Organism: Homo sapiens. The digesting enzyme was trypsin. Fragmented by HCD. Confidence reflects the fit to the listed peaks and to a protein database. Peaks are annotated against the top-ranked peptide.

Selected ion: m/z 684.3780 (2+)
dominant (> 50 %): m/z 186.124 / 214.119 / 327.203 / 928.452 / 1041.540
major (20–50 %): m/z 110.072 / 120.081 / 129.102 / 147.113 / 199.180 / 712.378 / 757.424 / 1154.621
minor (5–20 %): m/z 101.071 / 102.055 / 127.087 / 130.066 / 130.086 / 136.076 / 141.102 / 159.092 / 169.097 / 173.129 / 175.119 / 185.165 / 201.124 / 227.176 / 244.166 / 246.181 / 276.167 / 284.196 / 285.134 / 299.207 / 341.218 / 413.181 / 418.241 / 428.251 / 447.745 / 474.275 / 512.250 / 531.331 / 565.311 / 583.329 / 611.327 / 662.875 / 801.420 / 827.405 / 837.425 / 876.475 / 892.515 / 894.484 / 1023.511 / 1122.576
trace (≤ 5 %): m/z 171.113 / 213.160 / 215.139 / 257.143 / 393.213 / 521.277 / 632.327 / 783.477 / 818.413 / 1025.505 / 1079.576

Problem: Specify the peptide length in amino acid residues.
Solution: Its length is 11 residues.

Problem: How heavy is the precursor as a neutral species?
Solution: Mass (neutral) 1366.741 Da, computed as (m/z − 1.00728) × 2.

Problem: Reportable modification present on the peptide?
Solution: Yes. Present: carbamylation on the N-terminus.

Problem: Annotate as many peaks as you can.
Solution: 102.055 (imm. E); 110.072 (imm. H); 120.081 (imm. F); 129.102 (y1-H2O+); 130.086 (y1-NH3+); 147.113 (y1+); 159.092 (imm. W); 186.124 (a2+); 199.180 (internal LL-CO); 214.119 (b2+); 227.176 (internal LL); 246.181 (y2+); 285.134 (internal FH); 299.207 (a3+); 327.203 (b3+); 413.181 (internal PEW); 447.745 (y7++); 474.275 (b4+); 512.250 (b8++); 521.277 (y8++); 531.331 (y4+); 611.327 (b5+); 757.424 (y6+); 837.425 (b7+); 876.475 (y7-H2O+); 894.484 (y7+); 1023.511 (b8+); 1041.540 (y8+); 1122.576 (b9+); 1154.621 (y9+)

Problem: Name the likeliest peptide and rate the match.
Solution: (+43.01)-GLLFHPEWVVK (0.99)

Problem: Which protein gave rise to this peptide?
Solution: Transportin-2 (TNPO2, O14787), residues 401 to 411.

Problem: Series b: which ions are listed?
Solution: b2, b3, b4, b5, b7, b8 and b9.

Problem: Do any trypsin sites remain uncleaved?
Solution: No, none.

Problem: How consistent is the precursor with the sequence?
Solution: We calculate m/z 684.3772, so the error is +1.2 ppm.